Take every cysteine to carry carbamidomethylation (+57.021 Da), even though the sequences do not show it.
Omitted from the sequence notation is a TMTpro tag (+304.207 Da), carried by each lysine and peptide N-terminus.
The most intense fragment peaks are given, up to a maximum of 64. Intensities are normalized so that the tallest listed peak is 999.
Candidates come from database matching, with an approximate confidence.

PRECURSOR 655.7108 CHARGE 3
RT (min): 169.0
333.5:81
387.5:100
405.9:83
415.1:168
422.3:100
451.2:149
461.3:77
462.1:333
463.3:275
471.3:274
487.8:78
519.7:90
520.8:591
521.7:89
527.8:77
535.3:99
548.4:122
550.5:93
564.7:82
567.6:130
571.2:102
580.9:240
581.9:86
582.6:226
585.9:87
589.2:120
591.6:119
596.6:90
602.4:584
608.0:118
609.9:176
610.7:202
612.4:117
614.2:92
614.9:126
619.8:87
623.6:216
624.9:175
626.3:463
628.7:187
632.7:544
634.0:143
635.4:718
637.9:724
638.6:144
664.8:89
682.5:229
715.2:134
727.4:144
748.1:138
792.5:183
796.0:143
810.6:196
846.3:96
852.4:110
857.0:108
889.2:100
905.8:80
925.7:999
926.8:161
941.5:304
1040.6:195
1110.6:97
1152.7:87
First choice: M(+15.99)ITGSMVPLLQVISR
Chance of being right: 85%
PTMs: oxidation on M1 | Theoretical neutral mass: 1964.1123 Da | Mass error: -0.9 ppm | Matched intensity: 34% | Bond coverage: 6 of 14 | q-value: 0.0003 | From protein: Ubiquitin-protein ligase E3C (UBE3C, Q15386) | Protein positions: 470-484 | Order not fixed by the main ion series: M1-M6, Q11-V12, I13-R15
Ions assigned: 925.7 -> y8, 520.8 -> b7 2+, 602.4 -> y5, 626.3 -> b9 2+, 941.5 -> b6, 682.5 -> b10 2+, 810.6 -> b5 or y7-H2O, 1040.6 -> b7, 792.5 -> b5-H2O, 415.1 -> y7 2+, 926.8 -> y8 iso1, 796.0 -> b12 2+

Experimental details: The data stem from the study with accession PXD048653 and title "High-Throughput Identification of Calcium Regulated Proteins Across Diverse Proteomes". The sample comes from Homo sapiens. Experimental condition: strain: HEK293T; material: cell lysate, soluble fraction after heating; treatment: thermal gradient 42-62 °C (PISA); fraction: 2. The peptides come from proteins digested with trypsin. The instrument was Orbitrap Eclipse, and the fragmentation method was CID. Fragment tolerance: 0.5 m/z.